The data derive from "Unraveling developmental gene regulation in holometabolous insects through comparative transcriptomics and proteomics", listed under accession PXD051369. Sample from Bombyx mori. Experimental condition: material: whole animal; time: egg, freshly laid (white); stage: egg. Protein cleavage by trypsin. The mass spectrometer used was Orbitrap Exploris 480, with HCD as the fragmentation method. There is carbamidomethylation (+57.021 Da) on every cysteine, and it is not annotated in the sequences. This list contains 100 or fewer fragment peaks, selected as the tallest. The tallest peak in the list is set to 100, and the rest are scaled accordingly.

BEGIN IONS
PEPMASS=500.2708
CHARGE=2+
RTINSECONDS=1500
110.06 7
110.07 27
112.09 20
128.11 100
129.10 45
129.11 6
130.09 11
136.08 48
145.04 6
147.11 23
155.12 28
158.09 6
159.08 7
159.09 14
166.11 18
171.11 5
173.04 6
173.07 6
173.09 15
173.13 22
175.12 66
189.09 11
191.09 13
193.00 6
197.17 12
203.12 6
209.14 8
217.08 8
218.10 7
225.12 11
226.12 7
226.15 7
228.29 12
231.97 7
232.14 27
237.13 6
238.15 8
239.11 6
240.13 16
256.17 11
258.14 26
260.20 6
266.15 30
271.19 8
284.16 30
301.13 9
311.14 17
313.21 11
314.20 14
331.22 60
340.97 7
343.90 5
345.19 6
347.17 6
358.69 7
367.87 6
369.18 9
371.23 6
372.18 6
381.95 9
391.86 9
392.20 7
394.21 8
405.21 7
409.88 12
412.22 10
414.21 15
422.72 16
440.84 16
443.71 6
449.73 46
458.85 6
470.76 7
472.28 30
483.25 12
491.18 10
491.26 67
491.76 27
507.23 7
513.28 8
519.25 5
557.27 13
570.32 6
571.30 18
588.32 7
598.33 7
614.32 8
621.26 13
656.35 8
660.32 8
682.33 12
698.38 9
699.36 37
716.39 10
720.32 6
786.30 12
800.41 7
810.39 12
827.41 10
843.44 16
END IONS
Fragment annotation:
128.11: a1
491.26: precursor-H2O^2
175.12: y1
331.22: y2
699.36: y6-NH3
284.16: b2
266.15: b2-H2O
491.76: precursor-NH3^2
112.09: imm R-NH3
571.30: y5-NH3
422.72: y7^2
414.21: y7-NH3^2
314.20: y2-NH3
483.25: b4
256.17: a2
313.21: y2-H2O
827.41: y7-NH3
716.39: y6
412.22: b3
698.38: y6-H2O
394.21: b3-H2O
358.69: y6^2
588.32: y5
570.32: y5-H2O
158.09: y1-NH3
129.11: imm R
Peptide call: (+42.01)-LQQAADRR (probable)
PTMs: acetylation on the N-terminus; Formula: C40H70N16O14; Precursor error: +1.3 ppm; Protein match: Stathmin (692907, A0A8R2C7C4); Protein's organism: Bombyx mori; Observed mass: 998.527 Da; Order not shown by the fragments: A5-D6